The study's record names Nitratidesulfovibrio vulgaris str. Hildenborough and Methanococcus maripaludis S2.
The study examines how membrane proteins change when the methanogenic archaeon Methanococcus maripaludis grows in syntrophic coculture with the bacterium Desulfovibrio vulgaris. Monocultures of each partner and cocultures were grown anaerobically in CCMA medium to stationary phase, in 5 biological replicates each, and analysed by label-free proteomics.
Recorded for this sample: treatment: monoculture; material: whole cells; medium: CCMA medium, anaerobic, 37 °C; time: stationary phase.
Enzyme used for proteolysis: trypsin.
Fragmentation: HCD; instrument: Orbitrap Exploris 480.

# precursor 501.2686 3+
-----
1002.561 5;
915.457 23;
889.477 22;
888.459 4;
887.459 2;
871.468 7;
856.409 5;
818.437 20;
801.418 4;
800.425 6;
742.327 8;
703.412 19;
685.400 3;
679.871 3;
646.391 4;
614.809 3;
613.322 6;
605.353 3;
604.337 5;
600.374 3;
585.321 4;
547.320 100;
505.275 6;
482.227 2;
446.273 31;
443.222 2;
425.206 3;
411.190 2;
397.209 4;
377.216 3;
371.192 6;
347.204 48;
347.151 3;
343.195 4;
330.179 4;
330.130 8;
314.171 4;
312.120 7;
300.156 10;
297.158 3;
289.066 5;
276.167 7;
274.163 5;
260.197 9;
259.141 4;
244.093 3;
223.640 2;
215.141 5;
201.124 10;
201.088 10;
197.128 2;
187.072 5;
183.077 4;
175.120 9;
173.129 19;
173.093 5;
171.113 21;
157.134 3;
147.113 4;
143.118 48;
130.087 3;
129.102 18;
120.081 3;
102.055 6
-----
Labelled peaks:
175.12 → y1 +R
276.17 → y2 +T
347.20 → y3 +A
446.27 → y4 +V
223.64 → y4²⁺
547.32 → y5 +T
274.16 → y5²⁺
646.39 → y6 +V
703.41 → y7 +G
818.44 → y8 +D
889.48 → y9 +A
1002.56 → y10 +I
171.11 → b2 +GI
300.16 → b3 +E
371.19 → b4 +A
613.32 → b6 +EI
856.41 → b9 +ADG
259.14 → y2-NH3
330.18 → y3-NH3
685.40 → y7-H2O
800.43 → y8-H2O
801.42 → y8-NH3
871.47 → y9-H2O
482.23 → b5-H2O
143.12 → a2
343.20 → a4
173.09 → int AT
173.13 → int VT-CO
183.08 → int EA-H2O
187.07 → int AD
201.09 → int EA
201.12 → int VT
244.09 → int ADG
312.12 → int EAE-H2O
314.17 → int IEA
330.13 → int EAE
102.06 → E immonium
Ranked matches:
1. GIEAEIADGVTVATR - confident, 99%
Chemical formula: C63H108N18O24
Theoretical neutral mass: 1500.7784 Da
Cleavages seen: 13 of 14
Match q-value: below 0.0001
Protein match: 3-isopropylmalate dehydrogenase (leuB, Q6LZT4)
Position in protein: 121-135
Measured neutral mass: 1500.784 Da
Order not fixed by the main ion series: G1-I2